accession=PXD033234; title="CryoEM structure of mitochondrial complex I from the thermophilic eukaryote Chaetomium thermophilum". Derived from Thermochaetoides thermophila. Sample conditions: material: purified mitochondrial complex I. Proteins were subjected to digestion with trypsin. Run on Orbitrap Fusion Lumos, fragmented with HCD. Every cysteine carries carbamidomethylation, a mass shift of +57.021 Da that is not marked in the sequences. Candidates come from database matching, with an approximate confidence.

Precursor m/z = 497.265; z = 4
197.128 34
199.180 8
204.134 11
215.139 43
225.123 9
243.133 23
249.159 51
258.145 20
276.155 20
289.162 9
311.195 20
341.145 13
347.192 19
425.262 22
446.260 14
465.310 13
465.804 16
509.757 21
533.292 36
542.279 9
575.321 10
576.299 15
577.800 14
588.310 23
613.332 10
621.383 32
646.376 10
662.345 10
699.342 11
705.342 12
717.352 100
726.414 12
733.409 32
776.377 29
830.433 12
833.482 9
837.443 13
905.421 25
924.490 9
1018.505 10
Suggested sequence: EILEKNQIIEAEGKDEK (highly likely)
PTMs: none | Elemental formula: C85H144N22O32 | Cleavages seen: 7 of 16 | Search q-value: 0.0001 | Source protein: Prohibitin-like protein (CTHT_0041710, G0SAB8) | Residues: 384-400 | Taxon: Chaetomium thermophilum | Neutral mass: 1985.031 Da
Fragment assignments:
m/z 215.139: a2
m/z 225.123: b2-H2O
m/z 243.133: b2
m/z 258.145: y2-H2O
m/z 276.155: y2
m/z 509.757: y9(2+)
m/z 576.299: y5
m/z 705.342: y6
m/z 776.377: y7
m/z 837.443: b7-H2O
m/z 905.421: y8
m/z 1018.505: y9
Likely also present: AIRDGKDAAQGAVSLSVAEK [z=4] - y3 347.192, y4 446.260, y5 533.292, y6 646.376, y7 733.409